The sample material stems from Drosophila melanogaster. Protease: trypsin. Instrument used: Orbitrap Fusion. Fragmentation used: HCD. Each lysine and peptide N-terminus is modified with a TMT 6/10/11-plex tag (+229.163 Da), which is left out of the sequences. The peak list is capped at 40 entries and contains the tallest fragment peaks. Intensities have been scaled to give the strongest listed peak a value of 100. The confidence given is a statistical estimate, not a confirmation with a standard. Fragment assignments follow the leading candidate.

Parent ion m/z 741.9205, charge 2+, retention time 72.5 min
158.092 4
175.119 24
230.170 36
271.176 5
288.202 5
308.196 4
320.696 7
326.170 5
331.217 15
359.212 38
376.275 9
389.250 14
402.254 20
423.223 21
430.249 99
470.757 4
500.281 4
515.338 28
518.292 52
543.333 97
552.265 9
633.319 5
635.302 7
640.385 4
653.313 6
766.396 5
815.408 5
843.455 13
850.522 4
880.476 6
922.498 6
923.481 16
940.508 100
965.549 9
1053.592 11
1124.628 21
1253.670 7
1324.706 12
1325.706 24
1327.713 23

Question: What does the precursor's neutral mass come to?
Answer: Taking the proton mass 1.00728 off the m/z and then multiplying by 2 gives 1481.826 Da.

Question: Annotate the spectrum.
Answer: y1 +R at 175.119; y2 +I at 288.202; y3 +T at 389.250; y4 +E at 518.292; y5 +D at 633.319; y7 +PL at 843.455; y8 +P at 940.508; y8^2 at 470.757; y9 +I at 1053.592; y10 +A at 1124.628; b1 +E at 359.212; b2 +A at 430.249; b3 +I at 543.333; b4 +P at 640.385; b6 +PL at 850.522; b7 +D at 965.549; y1-17 at 158.092; y2-17 at 271.176; y4-18 at 500.281; y8-18 at 922.498; y8-17 at 923.481; a1 at 331.217; a2 at 402.254; a3 at 515.338; int IPP at 308.196; int PLD at 326.170; int PPLD at 423.223; int PPLDE at 552.265; int PPLDET at 653.313; tag ion at 230.170

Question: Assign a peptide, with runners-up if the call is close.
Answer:
  EAIPPLDETIR, 0.99

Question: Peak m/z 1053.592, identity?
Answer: Ion: y9. m/z: 1053.592. Corresponds to the last 9 residues (IPPLDETIR), charge 1+.

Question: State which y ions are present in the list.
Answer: y1, y2, y3, y4, y5, y7, y8, y9 and y10.